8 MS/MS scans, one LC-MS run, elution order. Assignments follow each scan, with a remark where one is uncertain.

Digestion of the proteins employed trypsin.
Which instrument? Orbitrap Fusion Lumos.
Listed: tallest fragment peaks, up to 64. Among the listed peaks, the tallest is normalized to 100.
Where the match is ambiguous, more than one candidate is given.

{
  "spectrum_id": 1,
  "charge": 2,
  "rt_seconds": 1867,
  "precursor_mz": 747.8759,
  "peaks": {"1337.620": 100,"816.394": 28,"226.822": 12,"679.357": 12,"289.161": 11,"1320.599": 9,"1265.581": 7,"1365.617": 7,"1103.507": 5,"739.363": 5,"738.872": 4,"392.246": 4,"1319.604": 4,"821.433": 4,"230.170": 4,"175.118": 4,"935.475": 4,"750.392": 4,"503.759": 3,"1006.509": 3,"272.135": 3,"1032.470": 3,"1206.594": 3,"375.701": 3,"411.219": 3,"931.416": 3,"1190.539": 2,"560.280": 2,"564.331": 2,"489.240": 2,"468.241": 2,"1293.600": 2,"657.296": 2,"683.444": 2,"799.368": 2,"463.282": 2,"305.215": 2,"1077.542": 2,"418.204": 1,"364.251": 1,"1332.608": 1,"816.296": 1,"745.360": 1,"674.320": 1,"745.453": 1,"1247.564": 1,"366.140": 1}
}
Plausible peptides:
1. [+304.2071]-SATDAANAAQ[+0.9840]NR (almost certain)
Mass error: -1.5 ppm
Explained intensity: 42%
Residues the ladder does not order: none
Annotated peaks:
mz,ion
175.118,y1+
289.161,y2+
418.204,y3+
489.240,y4+
560.280,y5+
674.320,y6+
745.360,y7+
816.394,y8+
931.416,y9+
1032.470,y10+
1103.507,y11+
392.246,b1+
463.282,b2+
564.331,b3+
679.357,b4+
750.392,b5+
821.433,b6+
935.475,b7+
1006.509,b8+
1077.542,b9+
1206.594,b10+
272.135,y2-NH3+
657.296,y6-NH3+
799.368,y8-NH3+
364.251,a1+
738.872,parent-H2O++
739.363,parent-NH3++
305.215,cleaved tag

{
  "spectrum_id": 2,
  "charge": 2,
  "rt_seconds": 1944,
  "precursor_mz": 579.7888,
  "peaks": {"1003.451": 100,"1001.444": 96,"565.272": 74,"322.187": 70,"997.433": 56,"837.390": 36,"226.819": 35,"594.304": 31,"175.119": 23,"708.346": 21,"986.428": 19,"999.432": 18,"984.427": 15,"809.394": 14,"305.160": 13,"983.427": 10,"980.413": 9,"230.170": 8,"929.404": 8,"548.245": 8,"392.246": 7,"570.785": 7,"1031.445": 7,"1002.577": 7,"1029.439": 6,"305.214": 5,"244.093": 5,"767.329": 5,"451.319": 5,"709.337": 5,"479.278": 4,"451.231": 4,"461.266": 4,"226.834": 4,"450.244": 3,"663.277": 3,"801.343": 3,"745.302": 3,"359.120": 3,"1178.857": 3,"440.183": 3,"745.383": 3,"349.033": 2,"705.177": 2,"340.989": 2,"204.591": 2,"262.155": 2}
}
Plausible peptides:
1. [+304.2071]-SSDNQ[+0.9840]FR (almost certain)
Mass error: -0.6 ppm
Explained intensity: 44%
Residues the ladder does not order: none
Annotated peaks:
mz,ion
175.119,y1+
322.187,y2+
451.231,y3+
565.272,y4+
767.329,y6+
392.246,b1+
479.278,b2+
594.304,b3+
708.346,b4+
837.390,b5+
305.160,y2-NH3+
548.245,y4-NH3+
663.277,y5-NH3+
461.266,b2-H2O+
809.394,a5+
570.785,parent-H2O++
244.093,int(NQ[+0.9840])
359.120,int(DNQ[+0.9840])
305.214,cleaved tag

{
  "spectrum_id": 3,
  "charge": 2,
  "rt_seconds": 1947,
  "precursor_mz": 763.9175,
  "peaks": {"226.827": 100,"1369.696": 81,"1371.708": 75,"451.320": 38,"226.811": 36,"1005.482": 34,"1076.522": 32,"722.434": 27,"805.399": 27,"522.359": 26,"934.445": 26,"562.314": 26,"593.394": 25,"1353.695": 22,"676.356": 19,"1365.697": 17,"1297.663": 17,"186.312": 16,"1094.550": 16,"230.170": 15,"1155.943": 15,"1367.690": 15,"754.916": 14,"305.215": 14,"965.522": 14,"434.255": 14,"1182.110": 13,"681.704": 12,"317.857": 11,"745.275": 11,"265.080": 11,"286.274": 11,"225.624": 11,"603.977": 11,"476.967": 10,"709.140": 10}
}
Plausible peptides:
1. [+304.2071]-Q[+0.9840]QNEEAAK[+304.2071] (highly likely)
Mass error: -1.9 ppm
Explained intensity: 39%
Residues the ladder does not order: none
Annotated peaks:
mz,ion
451.320,y1+
522.359,y2+
593.394,y3+
722.434,y4+
965.522,y6+
434.255,b1+
562.314,b2+
676.356,b3+
805.399,b4+
934.445,b5+
1005.482,b6+
1076.522,b7+
754.916,parent-H2O++
305.215,cleaved tag

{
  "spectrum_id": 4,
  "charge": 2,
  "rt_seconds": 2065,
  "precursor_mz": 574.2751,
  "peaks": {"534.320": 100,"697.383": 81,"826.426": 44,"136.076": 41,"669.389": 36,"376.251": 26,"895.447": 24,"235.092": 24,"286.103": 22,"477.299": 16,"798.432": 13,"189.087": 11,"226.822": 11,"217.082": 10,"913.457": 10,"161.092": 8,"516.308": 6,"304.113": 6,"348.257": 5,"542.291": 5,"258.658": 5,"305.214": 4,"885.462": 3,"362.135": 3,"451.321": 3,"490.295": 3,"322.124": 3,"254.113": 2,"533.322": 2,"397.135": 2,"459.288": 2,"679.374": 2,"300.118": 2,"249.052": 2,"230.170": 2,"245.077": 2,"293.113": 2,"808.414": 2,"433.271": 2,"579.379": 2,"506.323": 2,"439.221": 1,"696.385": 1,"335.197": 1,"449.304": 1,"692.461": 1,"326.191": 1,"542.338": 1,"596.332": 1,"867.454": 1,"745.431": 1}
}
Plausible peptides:
1. [+304.2071]-ATGYESTD (almost certain)
Mass error: -0.8 ppm
Explained intensity: 86%
Protein: Glutathione hydrolase proenzyme (ggt, Q6MHR2)
Position in protein: 381-388
Organism: Bdellovibrio bacteriovorus
Cleavage: one end was not made by the enzyme
Residues the ladder does not order: T7-D8
Annotated peaks:
mz,ion
235.092,y2+
322.124,y3+
376.251,b1+
477.299,b2+
534.320,b3+
697.383,b4+
826.426,b5+
913.457,b6+
217.082,y2-H2O+
304.113,y3-H2O+
459.288,b2-H2O+
516.308,b3-H2O+
679.374,b4-H2O+
808.414,b5-H2O+
895.447,b6-H2O+
348.257,a1+
449.304,a2+
506.323,a3+
669.389,a4+
798.432,a5+
885.462,a6+
161.092,int(ST-CO)
189.087,int(ST)
293.113,int(YE)
136.076,immonium Y
305.214,cleaved tag

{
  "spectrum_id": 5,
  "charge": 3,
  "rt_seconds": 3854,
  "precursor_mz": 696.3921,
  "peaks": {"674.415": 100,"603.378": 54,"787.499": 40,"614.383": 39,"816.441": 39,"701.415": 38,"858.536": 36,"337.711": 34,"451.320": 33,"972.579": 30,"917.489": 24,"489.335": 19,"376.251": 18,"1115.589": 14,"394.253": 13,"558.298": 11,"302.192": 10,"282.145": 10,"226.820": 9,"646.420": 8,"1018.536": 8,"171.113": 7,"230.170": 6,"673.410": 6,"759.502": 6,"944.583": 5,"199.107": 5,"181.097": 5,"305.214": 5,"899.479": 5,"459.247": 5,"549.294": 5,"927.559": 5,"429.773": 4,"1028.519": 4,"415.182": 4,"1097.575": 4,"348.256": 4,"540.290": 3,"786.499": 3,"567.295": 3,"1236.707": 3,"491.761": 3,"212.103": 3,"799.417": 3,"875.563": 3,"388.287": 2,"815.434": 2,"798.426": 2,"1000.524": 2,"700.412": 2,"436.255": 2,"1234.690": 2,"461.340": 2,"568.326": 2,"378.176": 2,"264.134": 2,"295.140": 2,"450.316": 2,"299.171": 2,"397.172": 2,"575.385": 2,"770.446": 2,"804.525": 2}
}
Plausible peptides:
1. [+304.2071]-AINALANPTTN[+0.9840]SYK[+304.2071] (almost certain)
Mass error: -0.5 ppm
Explained intensity: 80%
Residues the ladder does not order: none
Annotated peaks:
mz,ion
451.320,y1+
614.383,y2+
701.415,y3+
816.441,y4+
917.489,y5+
459.247,y5++
1018.536,y6+
1115.589,y7+
558.298,y7++
376.251,b1+
489.335,b2+
603.378,b3+
674.415,b4+
787.499,b5+
858.536,b6+
972.579,b7+
798.426,y4-H2O+
799.417,y4-NH3+
899.479,y5-H2O+
1000.524,y6-H2O+
1097.575,y7-H2O+
549.294,y7-H2O++
348.256,a1+
461.340,a2+
575.385,a3+
646.420,a4+
759.502,a5+
944.583,a7+
171.113,int(PT-CO)
181.097,int(PT-H2O)
199.107,int(PT)
212.103,int(NP)
299.171,int(INA)
415.182,int(PTTN[+0.9840])
305.214,cleaved tag

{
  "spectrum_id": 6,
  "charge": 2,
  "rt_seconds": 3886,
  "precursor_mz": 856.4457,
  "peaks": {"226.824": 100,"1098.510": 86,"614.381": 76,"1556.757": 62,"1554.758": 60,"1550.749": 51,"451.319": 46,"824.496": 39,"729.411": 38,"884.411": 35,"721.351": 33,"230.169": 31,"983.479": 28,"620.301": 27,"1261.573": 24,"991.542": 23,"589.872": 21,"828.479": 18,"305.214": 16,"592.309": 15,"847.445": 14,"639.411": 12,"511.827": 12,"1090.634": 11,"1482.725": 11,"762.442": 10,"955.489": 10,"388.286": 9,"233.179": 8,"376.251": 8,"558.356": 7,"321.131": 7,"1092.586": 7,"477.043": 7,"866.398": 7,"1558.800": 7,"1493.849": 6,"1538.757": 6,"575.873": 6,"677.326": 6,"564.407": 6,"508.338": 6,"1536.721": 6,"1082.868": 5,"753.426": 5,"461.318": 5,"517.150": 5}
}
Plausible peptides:
1. [+304.2071]-N[-17.0265]MSTYVDYK[+304.2071] (more likely than not)
Annotated peaks:
mz,ion
451.319,y1+
614.381,y2+
729.411,y3+
828.479,y4+
991.542,y5+
1092.586,y6+
620.301,b3+
721.351,b4+
884.411,b5+
983.479,b6+
1098.510,b7+
1261.573,b8+
866.398,b5-H2O+
592.309,a3+
955.489,a6+
847.445,parent-H2O++
305.214,cleaved tag

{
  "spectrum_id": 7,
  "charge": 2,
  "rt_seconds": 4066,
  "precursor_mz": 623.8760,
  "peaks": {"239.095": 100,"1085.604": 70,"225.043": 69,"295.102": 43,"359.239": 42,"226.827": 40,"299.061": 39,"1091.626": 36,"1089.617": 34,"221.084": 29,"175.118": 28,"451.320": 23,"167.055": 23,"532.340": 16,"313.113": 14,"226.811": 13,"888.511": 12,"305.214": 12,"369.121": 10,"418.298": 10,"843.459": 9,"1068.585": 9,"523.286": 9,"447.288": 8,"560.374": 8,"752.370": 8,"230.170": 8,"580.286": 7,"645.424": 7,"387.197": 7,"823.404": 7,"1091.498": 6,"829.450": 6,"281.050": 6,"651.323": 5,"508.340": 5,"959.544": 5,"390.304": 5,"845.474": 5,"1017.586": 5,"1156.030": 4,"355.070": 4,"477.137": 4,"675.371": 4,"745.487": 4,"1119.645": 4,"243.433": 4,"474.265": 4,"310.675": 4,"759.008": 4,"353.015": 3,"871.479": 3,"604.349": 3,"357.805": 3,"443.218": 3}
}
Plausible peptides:
1. [+304.2071]-LNIQN[+0.9840]ALR (almost certain)
Mass error: +0.7 ppm
Explained intensity: 18%
Protein: Regulator protein pilR (pilR, Q6MMW0)
Position in protein: 112-119
Organism: Bdellovibrio bacteriovorus
Residues the ladder does not order: none
Annotated peaks:
mz,ion
175.118,y1+
359.239,y3+
474.265,y4+
829.450,y7+
418.298,b1+
532.340,b2+
645.424,b3+
888.511,b5+
959.544,b6+
871.479,b5-NH3+
390.304,a1+
305.214,cleaved tag

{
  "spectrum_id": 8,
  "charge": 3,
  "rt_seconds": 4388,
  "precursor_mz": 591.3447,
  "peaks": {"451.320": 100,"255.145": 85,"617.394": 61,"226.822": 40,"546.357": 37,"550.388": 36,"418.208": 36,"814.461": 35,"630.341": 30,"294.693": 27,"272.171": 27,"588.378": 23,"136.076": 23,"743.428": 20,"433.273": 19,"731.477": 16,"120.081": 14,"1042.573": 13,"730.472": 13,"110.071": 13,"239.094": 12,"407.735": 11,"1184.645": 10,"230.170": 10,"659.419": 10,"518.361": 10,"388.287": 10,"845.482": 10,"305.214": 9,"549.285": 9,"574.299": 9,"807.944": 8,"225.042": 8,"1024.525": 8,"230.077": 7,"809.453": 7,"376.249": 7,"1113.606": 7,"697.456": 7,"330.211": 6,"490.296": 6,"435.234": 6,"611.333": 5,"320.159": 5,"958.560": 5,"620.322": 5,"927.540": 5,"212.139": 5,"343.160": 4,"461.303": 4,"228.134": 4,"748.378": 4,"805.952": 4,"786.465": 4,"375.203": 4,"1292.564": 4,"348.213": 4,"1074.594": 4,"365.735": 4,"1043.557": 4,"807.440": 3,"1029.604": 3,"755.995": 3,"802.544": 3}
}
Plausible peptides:
1. [+304.2071]-D[-18.0106]IDLALDAAHK[+304.2071] (about even)
2. [+304.2071]-DID[-18.0106]LALDAAHK[+304.2071] (about even)
Localization is not certain.
Annotated peaks (top candidate):
mz,ion
451.320,y1+
588.378,y2+
294.693,y2++
659.419,y3+
330.211,y3++
365.735,y4++
845.482,y5+
958.560,y6+
1029.604,y7+
630.341,b3+
743.428,b4+
814.461,b5+
927.540,b6+
1042.573,b7+
1113.606,b8+
1184.645,b9+
786.465,a5+
110.071,immonium H
305.214,cleaved tag